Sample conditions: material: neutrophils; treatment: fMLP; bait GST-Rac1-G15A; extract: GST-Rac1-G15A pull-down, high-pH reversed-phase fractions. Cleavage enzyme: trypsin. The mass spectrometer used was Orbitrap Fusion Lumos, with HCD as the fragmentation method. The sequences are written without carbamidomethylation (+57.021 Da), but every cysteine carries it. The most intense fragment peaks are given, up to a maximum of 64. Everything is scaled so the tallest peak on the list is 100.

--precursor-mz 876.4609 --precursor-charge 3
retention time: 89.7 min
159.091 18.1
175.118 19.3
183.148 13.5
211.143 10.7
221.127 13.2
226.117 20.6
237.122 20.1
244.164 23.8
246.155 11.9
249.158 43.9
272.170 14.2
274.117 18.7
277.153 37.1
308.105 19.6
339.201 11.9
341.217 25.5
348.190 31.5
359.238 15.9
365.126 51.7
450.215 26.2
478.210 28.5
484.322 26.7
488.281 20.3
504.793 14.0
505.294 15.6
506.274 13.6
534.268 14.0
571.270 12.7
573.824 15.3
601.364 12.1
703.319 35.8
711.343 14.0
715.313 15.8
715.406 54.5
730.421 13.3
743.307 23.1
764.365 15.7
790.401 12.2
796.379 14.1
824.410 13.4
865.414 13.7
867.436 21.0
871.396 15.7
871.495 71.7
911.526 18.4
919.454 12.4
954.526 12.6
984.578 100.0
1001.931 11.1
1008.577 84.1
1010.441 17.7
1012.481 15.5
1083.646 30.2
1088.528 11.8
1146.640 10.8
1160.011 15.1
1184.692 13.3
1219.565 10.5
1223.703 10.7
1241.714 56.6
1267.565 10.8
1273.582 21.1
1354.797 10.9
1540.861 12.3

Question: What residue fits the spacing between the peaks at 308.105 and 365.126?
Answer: Between the peaks lies a gap of 57.021, matching glycine (G), for which the residue mass is 57.021.

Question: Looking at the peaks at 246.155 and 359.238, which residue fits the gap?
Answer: The gap amounts to 113.083; the matching residue is leucine or isoleucine (L/I) at residue mass 113.084.

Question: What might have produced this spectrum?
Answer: FCGLPQPSTVGELGTVLK(+27.99)NLELAR
Certainty: 0.90

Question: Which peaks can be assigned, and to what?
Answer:
175.118 y1 +R
246.155 y2 +A
359.238 y3 +L
488.281 y4 +E
601.364 y5 +L
715.406 y6 +N
871.495 y7 +K(+27.99)
984.578 y8 +L
1083.646 y9 +V
1184.692 y10 +T
1241.714 y11 +G
1354.797 y12 +L
1540.861 y14 +GE
308.105 b2 +FC
365.126 b3 +G
478.210 b4 +L
703.319 b6 +PQ
1273.582 b12
1223.703 y11-H2O
954.526 y18-NH3^2
450.215 a4
183.148 int(LP-CO)
211.143 int(LP)
226.117 int(PQ)
339.201 int(LPQ)
571.270 int(PSTVGE)